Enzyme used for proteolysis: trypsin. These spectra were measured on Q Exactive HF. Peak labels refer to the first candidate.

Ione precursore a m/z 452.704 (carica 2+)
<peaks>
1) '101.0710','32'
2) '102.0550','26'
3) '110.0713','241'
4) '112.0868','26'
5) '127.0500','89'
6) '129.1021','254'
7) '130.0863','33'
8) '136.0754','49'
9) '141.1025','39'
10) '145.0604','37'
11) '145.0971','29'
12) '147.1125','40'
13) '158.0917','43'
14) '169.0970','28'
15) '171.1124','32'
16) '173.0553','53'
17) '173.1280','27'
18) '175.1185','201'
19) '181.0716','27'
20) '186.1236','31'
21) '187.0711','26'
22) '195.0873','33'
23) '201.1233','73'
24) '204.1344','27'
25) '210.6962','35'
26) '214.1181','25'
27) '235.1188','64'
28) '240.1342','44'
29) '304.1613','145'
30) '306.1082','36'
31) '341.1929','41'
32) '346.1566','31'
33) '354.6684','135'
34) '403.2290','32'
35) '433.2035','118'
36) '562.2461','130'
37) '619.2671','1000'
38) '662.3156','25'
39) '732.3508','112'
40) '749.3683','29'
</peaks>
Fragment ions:
175.1185 y1 +R
304.1613 y2 +E
433.2035 y3 +E
562.2461 y4 +E
619.2671 y5 +G
732.3508 y6 +I
173.0553 b2 +GD
158.0917 y1-17
145.0604 a2
171.1124 internal-IG
187.0711 internal-GE
102.0550 immonium E
112.0868 immonium R-17
Candidate: GDIGEEER (99%)
Theoretical neutral mass: 903.3934 Da
Bonds covered: 6 of 7
Order taken from the database: G1-D2